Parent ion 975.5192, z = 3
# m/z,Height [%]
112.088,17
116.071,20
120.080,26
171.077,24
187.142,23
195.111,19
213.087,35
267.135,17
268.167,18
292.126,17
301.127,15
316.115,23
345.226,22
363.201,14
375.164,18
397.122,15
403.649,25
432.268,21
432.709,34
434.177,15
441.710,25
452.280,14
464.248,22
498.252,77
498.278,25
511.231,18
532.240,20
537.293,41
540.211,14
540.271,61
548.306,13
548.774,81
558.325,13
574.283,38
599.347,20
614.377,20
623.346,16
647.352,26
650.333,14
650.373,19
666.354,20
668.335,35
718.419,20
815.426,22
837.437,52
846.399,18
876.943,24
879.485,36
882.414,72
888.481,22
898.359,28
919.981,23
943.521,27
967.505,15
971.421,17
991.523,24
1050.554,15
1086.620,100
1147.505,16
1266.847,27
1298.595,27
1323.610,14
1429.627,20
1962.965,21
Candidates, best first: {"(tmtpro)-TEMTDLTSDLLGSGIPFLDYK(tmtpro)": "50%"}
Precursor neutral mass: 2923.536 Da
Fragment ions:
120.080: imm F
614.377: y2
666.354: b3
882.414: b5
1086.620: y6
1298.595: b9

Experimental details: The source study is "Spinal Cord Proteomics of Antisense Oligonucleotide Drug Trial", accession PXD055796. Taxon: Homo sapiens. Enzyme: trypsin. Instrument used: Orbitrap Astral. Fragmentation used: HCD.